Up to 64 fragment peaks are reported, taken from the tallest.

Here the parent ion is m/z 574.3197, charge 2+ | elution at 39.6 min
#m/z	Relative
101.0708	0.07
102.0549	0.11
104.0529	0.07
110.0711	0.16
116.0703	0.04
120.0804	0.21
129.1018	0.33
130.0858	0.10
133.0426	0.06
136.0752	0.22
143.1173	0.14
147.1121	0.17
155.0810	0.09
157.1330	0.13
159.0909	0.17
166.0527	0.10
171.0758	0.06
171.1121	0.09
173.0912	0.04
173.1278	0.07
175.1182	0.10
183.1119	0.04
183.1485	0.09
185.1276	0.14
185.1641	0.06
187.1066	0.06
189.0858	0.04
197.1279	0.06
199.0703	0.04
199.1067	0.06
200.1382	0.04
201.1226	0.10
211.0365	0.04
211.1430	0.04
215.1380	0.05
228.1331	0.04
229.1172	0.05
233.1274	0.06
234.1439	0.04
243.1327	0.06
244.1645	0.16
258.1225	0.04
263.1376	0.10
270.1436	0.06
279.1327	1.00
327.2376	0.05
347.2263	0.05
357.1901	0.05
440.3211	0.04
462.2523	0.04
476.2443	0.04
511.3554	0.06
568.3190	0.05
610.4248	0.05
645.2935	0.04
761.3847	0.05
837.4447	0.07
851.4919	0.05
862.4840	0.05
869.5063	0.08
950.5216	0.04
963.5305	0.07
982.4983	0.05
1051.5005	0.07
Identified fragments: 279.1327 y2 +PY, 327.2376 b3 +KVV, 440.3211 b4 +L, 511.3554 b5 +A, 610.4248 b6 +V, 869.5063 b9 +DGS, 211.1430 b2-NH3, 851.4919 b9-H2O, 136.0752 Imm-Y
Ranked matches: {"KVVLAVDGSPY": 0.99}
Elemental formula: C53H86N12O16 | Precursor error: -3.2 ppm | Explained intensity: 26% | Cleavage: one end was not made by the enzyme

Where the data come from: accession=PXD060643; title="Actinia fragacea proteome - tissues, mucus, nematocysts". Source species: Actinia fragacea. Conditions of this sample: extract: SDT buffer protein extract, trypsin digest. Protease: trypsin. For these measurements the instrument was Q Exactive HF and fragmentation was done by HCD.